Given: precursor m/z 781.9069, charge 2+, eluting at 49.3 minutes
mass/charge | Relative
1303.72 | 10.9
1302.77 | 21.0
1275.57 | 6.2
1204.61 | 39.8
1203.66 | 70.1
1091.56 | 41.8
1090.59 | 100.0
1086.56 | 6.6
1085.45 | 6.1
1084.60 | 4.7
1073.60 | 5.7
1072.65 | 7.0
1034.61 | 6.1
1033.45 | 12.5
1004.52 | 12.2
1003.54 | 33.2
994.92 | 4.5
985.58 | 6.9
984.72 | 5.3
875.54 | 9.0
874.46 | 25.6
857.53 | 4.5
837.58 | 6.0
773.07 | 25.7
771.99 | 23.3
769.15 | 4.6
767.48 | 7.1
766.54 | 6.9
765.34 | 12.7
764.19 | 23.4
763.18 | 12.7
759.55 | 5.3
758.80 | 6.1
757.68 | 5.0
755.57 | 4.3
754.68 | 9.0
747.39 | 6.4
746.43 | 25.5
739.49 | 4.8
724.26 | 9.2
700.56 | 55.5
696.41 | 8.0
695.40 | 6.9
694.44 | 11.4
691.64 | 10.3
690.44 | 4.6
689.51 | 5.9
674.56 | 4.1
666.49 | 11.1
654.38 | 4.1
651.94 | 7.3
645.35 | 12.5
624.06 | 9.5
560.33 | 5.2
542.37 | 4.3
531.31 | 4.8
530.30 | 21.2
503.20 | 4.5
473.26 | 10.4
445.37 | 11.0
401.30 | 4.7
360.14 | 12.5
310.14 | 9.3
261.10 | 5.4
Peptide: YPVLSEQTDEIIR
Estimated confidence: 99%
Modified residues: none; Calculated mass: 1561.7988 Da
Explained peaks:
- y3, 401.30
- y4, 530.30
- y5, 645.35
- y6, 746.43
- y7, 874.46
- y8, 1003.54
- y9, 1090.59
- y10, 1203.66
- y11, 1302.77
- y11(2+), 651.94
- y12(2+), 700.56
- b2, 261.10
- b3, 360.14
- b4, 473.26
- b5, 560.33
- b9, 1033.45
- b11, 1275.57
- y7-17, 857.53
- y8-18, 985.58
- y9-18, 1072.65
- b5-18, 542.37
- a4, 445.37
- precursor-18(2+), 773.07
- y4 M+1, 531.31
- y6 M+1, 747.39
- y7 M+1, 875.54
- y8 M+1, 1004.52
- b9 M+1, 1034.61
- y9 M+1, 1091.56
- y10 M+1, 1204.61
- y11 M+1, 1303.72

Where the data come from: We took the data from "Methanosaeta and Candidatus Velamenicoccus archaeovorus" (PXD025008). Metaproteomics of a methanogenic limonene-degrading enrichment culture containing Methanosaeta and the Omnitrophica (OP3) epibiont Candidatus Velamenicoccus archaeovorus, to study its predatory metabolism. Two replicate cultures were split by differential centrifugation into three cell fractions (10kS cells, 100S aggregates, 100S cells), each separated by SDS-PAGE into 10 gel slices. Conditions of this sample: run type: fraction series; organism: Methanosaeta and Candidatus Velamenicoccus archaeovorus (enrichment culture); material: cells; medium: methanogenic medium with limonene as carbon source; extract: 10 000 S pellet (10kS cells); fraction: gel slice 01. Digestion was done with trypsin. Which instrument and fragmentation? LTQ Orbitrap Velos and CID. Low-resolution MS/MS; allow 0.5 m/z on fragment masses.